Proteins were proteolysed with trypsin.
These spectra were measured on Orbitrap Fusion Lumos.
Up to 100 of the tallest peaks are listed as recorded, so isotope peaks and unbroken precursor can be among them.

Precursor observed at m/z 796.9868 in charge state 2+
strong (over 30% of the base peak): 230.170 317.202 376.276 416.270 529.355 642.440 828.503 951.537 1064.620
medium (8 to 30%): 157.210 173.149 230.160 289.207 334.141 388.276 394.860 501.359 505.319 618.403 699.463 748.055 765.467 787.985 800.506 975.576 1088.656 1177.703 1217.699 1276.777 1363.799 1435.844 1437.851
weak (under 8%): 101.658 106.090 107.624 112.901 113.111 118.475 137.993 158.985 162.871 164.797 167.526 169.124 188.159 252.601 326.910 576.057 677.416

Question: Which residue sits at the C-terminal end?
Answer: Lysine, written K.

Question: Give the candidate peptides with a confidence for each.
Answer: [+229.1629]-SVLIGEFLEK[+229.1629]
Estimated confidence: fairly confident, 90%
Competing matches: [+229.1629]-SVIIGEFLEK[+229.1629] (doubtful, 10%)
Leucine and isoleucine cannot be told apart here.

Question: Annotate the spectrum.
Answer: 376.276: y1 | 505.319: y2 | 618.403: y3 | 765.467: y4 | 951.537: y6 | 1064.620: y7 | 1177.703: y8 | 1276.777: y9 | 317.202: b1 | 416.270: b2 | 529.355: b3 | 642.440: b4 | 699.463: b5 | 828.503: b6 | 975.576: b7 | 1088.656: b8 | 1217.699: b9 | 289.207: a1 | 388.276: a2 | 501.359: a3 | 800.506: a6 | 787.985: precursor-H2O++ | 334.141: internal-GEF | 230.170: intact tag

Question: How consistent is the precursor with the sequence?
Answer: A theoretical m/z of 796.9868 puts the error at 0.0 ppm.

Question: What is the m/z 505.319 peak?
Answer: Ion: y2. m/z: 505.319. Corresponds to the last 2 residues (EK), charge 1+.

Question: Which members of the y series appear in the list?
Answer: y1, y2, y3, y4, y6, y7, y8 and y9.